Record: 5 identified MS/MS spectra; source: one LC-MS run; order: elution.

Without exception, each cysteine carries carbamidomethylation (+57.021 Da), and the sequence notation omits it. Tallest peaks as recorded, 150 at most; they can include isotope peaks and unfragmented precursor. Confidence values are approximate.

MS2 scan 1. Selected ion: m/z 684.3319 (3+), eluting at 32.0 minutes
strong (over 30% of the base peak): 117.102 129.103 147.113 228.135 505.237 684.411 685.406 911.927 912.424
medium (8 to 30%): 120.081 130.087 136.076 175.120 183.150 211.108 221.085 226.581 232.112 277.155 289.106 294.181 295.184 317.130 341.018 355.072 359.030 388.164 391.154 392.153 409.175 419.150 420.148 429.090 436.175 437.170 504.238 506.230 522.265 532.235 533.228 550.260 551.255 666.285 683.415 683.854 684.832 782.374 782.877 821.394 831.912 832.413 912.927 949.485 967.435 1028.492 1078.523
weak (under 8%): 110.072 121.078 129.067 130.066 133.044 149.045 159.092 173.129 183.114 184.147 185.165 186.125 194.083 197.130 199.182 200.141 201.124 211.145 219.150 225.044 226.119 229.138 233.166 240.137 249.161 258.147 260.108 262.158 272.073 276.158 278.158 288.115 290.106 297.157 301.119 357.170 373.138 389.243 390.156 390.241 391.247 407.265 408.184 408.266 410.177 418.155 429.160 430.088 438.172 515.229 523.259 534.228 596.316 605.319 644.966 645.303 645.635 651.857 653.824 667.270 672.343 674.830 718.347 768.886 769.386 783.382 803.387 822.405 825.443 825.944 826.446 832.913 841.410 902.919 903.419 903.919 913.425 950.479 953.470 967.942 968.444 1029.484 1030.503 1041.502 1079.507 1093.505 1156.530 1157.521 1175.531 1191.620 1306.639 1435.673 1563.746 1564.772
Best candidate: VQCVGAEDLEKSETDLEK isolated at M+1
How sure: high, 99%
Peak assignments: 129.103 y1-H2O | 130.066 y2-NH3(2+) | 130.087 y1-NH3 | 133.044 imm C(cam) | 147.113 y1 | 200.141 a2 | 211.108 b2-NH3 | 228.135 b2 | 229.138 b2+i | 258.147 y2-H2O | 276.158 y2 | 317.130 internal CVG | 373.138 internal GAED | 388.164 b3 | 389.243 y3 | 596.316 y10(2+) | 605.319 y5 | 653.824 y11(2+) | 718.347 y12(2+) | 782.374 y14(2+) | 782.877 y14(2+)+i | 783.382 y14(2+)+2i | 803.387 y7-H2O | 821.394 y7 | 822.405 y7+i | 831.912 y15(2+) | 832.413 y15(2+)+i | 832.913 y15(2+)+2i | 902.919 y16-H2O(2+) | 903.419 y16-NH3(2+) | 903.919 y16-NH3(2+)+i | 911.927 y16(2+) | 912.424 y16(2+)+i | 912.927 y16(2+)+2i | 913.425 y16(2+)+3i | 949.485 y8 | 967.435 y17-NH3(2+) | 967.942 y17-NH3(2+)+i | 968.444 y17-NH3(2+)+2i | 1078.523 y9 | 1191.620 y10 | 1306.639 y11 | 1435.673 y12 | 1563.746 y14

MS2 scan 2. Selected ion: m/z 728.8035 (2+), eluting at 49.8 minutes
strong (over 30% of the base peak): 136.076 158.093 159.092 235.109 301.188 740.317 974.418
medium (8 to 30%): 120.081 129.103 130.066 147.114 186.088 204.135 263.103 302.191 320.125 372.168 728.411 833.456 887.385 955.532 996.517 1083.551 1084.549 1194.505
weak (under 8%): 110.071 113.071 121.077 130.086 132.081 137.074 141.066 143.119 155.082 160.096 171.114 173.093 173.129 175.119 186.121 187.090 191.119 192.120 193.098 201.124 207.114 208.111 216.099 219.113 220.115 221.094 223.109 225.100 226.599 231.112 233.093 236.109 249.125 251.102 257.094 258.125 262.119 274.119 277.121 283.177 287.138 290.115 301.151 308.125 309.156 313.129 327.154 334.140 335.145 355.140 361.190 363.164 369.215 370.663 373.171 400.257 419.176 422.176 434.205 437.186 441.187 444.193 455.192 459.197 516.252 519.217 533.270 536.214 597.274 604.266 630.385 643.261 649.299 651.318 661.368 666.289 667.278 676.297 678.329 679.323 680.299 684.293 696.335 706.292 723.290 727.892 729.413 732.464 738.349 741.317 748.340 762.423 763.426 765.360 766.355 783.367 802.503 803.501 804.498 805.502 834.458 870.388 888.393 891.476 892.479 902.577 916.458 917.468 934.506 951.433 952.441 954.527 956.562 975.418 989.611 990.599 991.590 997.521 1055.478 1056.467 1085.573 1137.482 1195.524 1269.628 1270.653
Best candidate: DFGYSFPCD(-h2o)GPGR
How sure: fairly high, 85%
Runners-up: none of these [very low, 15%]
Peak assignments: 120.081 imm F | 136.076 imm Y | 158.093 y1-NH3 | 175.119 y1 | 235.109 a2 | 263.103 b2 | 290.115 internal GYS-H2O | 308.125 internal GYS | 313.129 y6-H2O(2+) | 320.125 b3 | 370.663 y7(2+) | 444.193 y8(2+) | 455.192 internal FGYS | 643.261 y6 | 723.290 y7-NH3 | 740.317 y7 | 741.317 y7+i | 887.385 y8 | 888.393 y8+i | 974.418 y9 | 975.418 y9+i | 1137.482 y10 | 1194.505 y11

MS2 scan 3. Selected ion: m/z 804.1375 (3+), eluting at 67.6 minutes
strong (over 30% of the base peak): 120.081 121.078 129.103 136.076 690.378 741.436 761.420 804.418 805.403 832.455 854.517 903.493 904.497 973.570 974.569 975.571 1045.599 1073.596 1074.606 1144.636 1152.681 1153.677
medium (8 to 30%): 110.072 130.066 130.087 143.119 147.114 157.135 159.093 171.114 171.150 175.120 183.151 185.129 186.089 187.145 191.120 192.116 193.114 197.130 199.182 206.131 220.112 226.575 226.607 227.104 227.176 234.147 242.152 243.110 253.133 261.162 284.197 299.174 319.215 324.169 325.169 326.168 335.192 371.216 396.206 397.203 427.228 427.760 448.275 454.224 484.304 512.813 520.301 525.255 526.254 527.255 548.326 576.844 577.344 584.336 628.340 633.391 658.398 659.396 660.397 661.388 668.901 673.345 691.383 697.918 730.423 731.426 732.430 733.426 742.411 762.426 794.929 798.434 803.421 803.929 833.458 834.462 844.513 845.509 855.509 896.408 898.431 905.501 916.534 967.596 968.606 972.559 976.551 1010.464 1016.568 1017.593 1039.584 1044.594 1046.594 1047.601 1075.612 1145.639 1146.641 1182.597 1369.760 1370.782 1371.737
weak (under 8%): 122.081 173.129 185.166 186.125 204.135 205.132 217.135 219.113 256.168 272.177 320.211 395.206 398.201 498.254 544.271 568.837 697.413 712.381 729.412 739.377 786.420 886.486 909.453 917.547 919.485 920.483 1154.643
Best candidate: KNQTGVIIIGAGLAGLAAANQLTSK isolated at M+1
How sure: high, 99%
Peak assignments: 129.103 y1-H2O | 130.087 y1-NH3 | 147.114 y1 | 159.093 y3-H2O(2+) | 186.089 internal GAG | 234.147 y2 | 242.152 internal IGA | 256.168 internal LAA | 284.197 internal IIG | 299.174 internal IGAG | 335.192 y3 | 371.216 b7(2+) | 427.228 internal ANQL | 427.760 b8(2+) | 448.275 y4 | 484.304 b9(2+) | 512.813 b10(2+) | 548.326 b11(2+) | 576.844 b12(2+) | 577.344 b12(2+)+i | 628.340 b6 | 633.391 b13(2+) | 668.901 b14(2+) | 673.345 y6-NH3 | 690.378 y6 | 691.383 y6+i | 697.413 b15(2+) | 697.918 b15(2+)+i | 741.436 b7 | 761.420 y7 | 762.426 y7+i | 832.455 y8 | 833.458 y8+i | 834.462 y8+2i | 854.517 b8 | 903.493 y9 | 904.497 y9+i | 905.501 y9+2i | 967.596 b9 | 968.606 b9+i | 972.559 b21-H2O(2+) | 1016.568 y10 | 1073.596 y11 | 1074.606 y11+i | 1075.612 y11+2i | 1144.636 y12 | 1145.639 y12+i | 1146.641 y12+2i | 1152.681 b12 | 1153.677 b12+i

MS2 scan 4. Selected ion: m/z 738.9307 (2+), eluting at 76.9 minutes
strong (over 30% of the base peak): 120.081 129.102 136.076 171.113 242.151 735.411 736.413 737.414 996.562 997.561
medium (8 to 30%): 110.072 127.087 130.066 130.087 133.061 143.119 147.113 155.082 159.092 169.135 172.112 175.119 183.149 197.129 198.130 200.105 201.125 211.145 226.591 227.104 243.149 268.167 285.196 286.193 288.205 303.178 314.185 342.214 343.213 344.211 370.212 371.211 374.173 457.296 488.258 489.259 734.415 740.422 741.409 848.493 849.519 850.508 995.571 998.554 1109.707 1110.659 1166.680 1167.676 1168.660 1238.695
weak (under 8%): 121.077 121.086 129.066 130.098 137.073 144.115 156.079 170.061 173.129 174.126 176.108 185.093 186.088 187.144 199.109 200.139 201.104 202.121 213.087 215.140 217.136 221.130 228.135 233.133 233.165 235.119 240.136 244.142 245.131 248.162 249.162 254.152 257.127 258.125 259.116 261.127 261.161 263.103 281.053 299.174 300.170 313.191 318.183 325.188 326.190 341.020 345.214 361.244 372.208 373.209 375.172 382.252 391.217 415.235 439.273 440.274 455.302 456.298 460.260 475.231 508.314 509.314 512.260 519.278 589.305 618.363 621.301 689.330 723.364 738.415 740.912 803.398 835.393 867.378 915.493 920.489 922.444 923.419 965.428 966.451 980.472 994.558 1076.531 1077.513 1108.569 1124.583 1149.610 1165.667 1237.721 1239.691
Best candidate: LGAAGIFIPEFLTK
How sure: high, 99%
Peak assignments: 120.081 imm F | 121.086 imm F+i | 129.102 y1-H2O | 130.087 y1-NH3 | 143.119 a2 | 147.113 y1 | 171.113 b2 | 200.105 internal GAA | 242.151 b3 | 248.162 y2 | 257.127 internal GAAG | 285.196 a4 | 313.191 b4 | 318.183 internal GIF | 342.214 a5 | 361.244 y3 | 370.212 b5 | 374.173 internal PEF | 508.314 y4 | 618.363 y11(2+) | 734.415 y6 | 994.558 y8

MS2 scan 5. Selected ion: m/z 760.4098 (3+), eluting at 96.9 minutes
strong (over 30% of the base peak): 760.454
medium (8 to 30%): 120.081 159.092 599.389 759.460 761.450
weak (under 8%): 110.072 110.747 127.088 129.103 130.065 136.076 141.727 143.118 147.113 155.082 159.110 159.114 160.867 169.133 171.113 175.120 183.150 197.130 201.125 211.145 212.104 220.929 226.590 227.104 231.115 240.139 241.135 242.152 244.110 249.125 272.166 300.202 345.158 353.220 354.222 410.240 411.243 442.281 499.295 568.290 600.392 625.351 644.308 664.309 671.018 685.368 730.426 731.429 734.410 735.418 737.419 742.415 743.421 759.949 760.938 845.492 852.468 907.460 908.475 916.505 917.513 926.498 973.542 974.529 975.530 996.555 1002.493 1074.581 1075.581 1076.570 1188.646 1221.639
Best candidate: GPSTGLLESTLFTGWMPTLLR isolated at M+2
How sure: fairly high, 90%
Peak assignments: 120.081 imm F | 127.088 a2 | 143.118 internal GL-CO | 155.082 b2 | 159.092 imm W | 171.113 internal GL | 175.120 y1 | 231.115 internal FT-H2O | 244.110 internal GW | 249.125 internal FT | 300.202 y5(2+) | 345.158 internal TGW | 599.389 y5 | 600.392 y5+i | 730.426 y6 | 731.429 y6+i | 916.505 y7 | 917.513 y7+i | 973.542 y8 | 1074.581 y9 | 1075.581 y9+i | 1221.639 y10

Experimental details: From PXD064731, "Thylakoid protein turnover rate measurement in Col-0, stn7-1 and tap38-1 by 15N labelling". The sample was obtained from Arabidopsis thaliana. The sample: strain: Col-0; genotype: wild type; treatment: 15N metabolic labelling. Enzyme used for proteolysis: trypsin. Acquisition: HCD on Orbitrap Exploris 240.